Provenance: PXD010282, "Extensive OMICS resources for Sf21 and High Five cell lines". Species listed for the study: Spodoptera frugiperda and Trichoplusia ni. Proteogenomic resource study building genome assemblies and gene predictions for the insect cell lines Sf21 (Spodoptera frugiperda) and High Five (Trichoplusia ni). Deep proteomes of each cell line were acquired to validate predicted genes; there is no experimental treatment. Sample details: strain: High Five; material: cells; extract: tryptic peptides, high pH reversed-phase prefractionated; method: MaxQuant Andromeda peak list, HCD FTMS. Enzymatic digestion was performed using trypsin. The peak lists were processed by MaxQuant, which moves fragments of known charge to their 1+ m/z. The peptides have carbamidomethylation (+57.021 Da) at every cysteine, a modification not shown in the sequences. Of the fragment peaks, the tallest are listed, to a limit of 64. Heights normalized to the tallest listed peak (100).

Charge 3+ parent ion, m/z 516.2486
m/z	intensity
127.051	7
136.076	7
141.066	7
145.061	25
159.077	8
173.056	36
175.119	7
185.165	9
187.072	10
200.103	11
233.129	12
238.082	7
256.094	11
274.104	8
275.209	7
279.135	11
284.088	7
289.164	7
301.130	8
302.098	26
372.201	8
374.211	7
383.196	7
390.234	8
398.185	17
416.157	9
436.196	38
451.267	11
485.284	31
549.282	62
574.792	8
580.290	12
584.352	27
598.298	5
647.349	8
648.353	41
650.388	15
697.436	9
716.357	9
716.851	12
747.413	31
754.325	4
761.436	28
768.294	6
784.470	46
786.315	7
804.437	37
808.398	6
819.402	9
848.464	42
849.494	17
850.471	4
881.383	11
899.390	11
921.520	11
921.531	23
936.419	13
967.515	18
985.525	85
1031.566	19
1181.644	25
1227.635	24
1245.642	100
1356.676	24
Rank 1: N[+0.9840]GEPYHSLVIM[+15.9949]NR, 0.95
PTMs: deamidation on N1 and oxidation on M11
Calculated mass: 1545.7246 Da
Mass error: -0.4 ppm
Intensity explained: 71%
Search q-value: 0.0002
Neutral mass: 1545.724 Da
Matched peaks: y(1) at 175.119, y(2) at 289.164, y(3) at 436.196, y(4) at 549.282, y(5) at 648.353, y(6) at 761.436, y(7) at 848.464, y(8) at 985.525, y(10) at 1245.642, y(12)^2 at 716.357, b(2) at 173.056, b(3) at 302.098, b(8) at 899.390, y(3)-CH4SO at 372.201, y(4)-CH4SO at 485.284, y(5)-CH4SO at 584.352, y(6)-CH4SO at 697.436, y(7)-CH4SO at 784.470, y(8)-CH4SO at 921.531, y(8)-H2O at 967.515, y(10)-CH4SO at 1181.644, y(10)-H2O at 1227.635, y(11)-H2O at 1356.676, b(3)-H2O at 284.088, b(7)-H2O at 768.294, b(8)-H2O at 881.383, a(2) at 145.061, a(3) at 274.104, GE-CO internal at 159.077, GE internal at 187.072, YH internal at 301.130, PYH internal at 398.185, PYHSL internal at 598.298, Y immonium at 136.076